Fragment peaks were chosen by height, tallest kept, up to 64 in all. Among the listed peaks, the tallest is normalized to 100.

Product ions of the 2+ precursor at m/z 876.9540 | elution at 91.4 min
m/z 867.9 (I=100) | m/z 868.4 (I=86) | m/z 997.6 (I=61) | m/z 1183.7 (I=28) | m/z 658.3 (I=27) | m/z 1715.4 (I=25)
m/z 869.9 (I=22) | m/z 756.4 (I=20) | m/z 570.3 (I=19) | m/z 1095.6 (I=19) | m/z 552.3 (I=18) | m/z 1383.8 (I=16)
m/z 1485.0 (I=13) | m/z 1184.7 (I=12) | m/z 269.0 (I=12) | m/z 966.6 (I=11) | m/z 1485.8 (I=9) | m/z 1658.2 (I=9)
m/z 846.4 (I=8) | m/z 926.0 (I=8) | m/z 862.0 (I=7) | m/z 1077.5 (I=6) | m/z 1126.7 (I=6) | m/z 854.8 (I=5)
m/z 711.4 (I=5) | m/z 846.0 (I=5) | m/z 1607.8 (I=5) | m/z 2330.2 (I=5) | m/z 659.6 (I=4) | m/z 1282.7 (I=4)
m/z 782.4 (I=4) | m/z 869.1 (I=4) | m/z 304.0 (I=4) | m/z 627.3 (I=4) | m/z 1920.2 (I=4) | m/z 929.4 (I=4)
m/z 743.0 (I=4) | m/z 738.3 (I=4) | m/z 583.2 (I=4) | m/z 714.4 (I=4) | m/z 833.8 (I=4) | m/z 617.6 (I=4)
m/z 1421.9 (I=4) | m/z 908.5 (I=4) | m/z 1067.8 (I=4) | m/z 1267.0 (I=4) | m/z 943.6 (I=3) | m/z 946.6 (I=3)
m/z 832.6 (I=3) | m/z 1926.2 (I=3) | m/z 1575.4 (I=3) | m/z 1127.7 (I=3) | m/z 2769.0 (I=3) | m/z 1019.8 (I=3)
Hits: {"HMTTVGEPIEPEVWK": "secure, 99%"}
Modified residues: none; Elemental formula: C79H121N19O24S; Calculated mass: 1751.8553 Da; Share of listed intensity explained: 58%; Cleavages seen: 8 of 14; Protein: Acetate--CoA ligase (acsA1, A0A975BJM0); Location: 402-416; Species: Desulfonema magnum; Measured neutral mass: 1751.893 Da
Peak identities:
m/z 867.9 (I=100) precursor-H2O(2+) | m/z 868.4 (I=86) n/a | m/z 997.6 (I=61) y8 | m/z 1183.7 (I=28) y10 | m/z 658.3 (I=27) y5 | m/z 1715.4 (I=25) n/a
m/z 869.9 (I=22) n/a | m/z 756.4 (I=20) b7 | m/z 570.3 (I=19) b5 | m/z 1095.6 (I=19) b10 | m/z 552.3 (I=18) b5-H2O | m/z 1383.8 (I=16) y12
m/z 1485.0 (I=13) y13 | m/z 1184.7 (I=12) y10 M+1 | m/z 269.0 (I=12) b2 | m/z 966.6 (I=11) b9 | m/z 1485.8 (I=9) n/a | m/z 1658.2 (I=9) n/a
m/z 846.4 (I=8) n/a | m/z 926.0 (I=8) n/a | m/z 862.0 (I=7) n/a | m/z 1077.5 (I=6) b10-H2O | m/z 1126.7 (I=6) y9 | m/z 854.8 (I=5) n/a
m/z 711.4 (I=5) n/a | m/z 846.0 (I=5) n/a | m/z 1607.8 (I=5) n/a | m/z 2330.2 (I=5) n/a | m/z 659.6 (I=4) n/a | m/z 1282.7 (I=4) y11
m/z 782.4 (I=4) n/a | m/z 869.1 (I=4) n/a | m/z 304.0 (I=4) n/a | m/z 627.3 (I=4) b6 | m/z 1920.2 (I=4) n/a | m/z 929.4 (I=4) n/a
m/z 743.0 (I=4) y13(2+) | m/z 738.3 (I=4) b7-H2O | m/z 583.2 (I=4) n/a | m/z 714.4 (I=4) n/a | m/z 833.8 (I=4) n/a | m/z 617.6 (I=4) n/a
m/z 1421.9 (I=4) n/a | m/z 908.5 (I=4) n/a | m/z 1067.8 (I=4) n/a | m/z 1267.0 (I=4) n/a | m/z 943.6 (I=3) n/a | m/z 946.6 (I=3) n/a
m/z 832.6 (I=3) n/a | m/z 1926.2 (I=3) n/a | m/z 1575.4 (I=3) n/a | m/z 1127.7 (I=3) y9 M+1 | m/z 2769.0 (I=3) n/a | m/z 1019.8 (I=3) n/a

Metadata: The sample is from Desulfonema magnum str. Montpellier. Digestion enzyme: trypsin. The spectra were recorded on Bruker Daltonics amaZon series. Expect fragment mass errors of up to 0.5 m/z.